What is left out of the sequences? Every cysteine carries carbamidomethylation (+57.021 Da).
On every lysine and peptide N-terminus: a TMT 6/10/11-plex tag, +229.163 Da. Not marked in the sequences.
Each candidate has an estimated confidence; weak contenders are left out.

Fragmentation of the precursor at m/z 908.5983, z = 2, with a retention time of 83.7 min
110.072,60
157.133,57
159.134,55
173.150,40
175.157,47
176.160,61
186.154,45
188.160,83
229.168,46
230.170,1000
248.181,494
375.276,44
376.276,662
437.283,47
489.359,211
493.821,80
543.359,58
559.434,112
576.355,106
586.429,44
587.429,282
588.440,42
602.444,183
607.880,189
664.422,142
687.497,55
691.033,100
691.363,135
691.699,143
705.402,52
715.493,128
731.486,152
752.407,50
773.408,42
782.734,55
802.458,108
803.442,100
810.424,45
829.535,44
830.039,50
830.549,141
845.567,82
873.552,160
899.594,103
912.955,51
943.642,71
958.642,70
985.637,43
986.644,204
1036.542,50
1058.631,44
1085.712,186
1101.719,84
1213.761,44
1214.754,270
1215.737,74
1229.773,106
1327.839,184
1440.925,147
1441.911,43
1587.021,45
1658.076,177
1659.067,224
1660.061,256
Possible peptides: {"KQSALVELLK": "very high"}
PTMs: only the fixed ones
Theoretical neutral mass: 1815.1802 Da
Matched intensity: 61%
Backbone bonds with an ion: 8 of 9
Observed mass: 1815.182 Da
Order not fixed by the main ion series: S3-A4
Annotated peaks:
whole tag: 230.170
y1: 376.276
y2: 489.359
b5(2+): 493.821
b6(2+): 543.359
a1: 559.434
b1: 587.429
y3: 602.444
b7(2+): 607.880
b8(2+): 664.422
a2: 687.497
b2: 715.493
y4: 731.486
y5: 830.549
a4: 845.567
b4: 873.552
precursor-18(2+): 899.594
y6: 943.642
a5: 958.642
b5: 986.644
b6: 1085.712
y8: 1101.719
b7: 1214.754
y9: 1229.773
b8: 1327.839
b9: 1440.925

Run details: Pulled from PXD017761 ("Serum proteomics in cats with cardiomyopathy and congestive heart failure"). Species: Felis catus. Sample details: material: serum. Peptides were produced with trypsin as the protease. Mass spectrometer used: Q Exactive.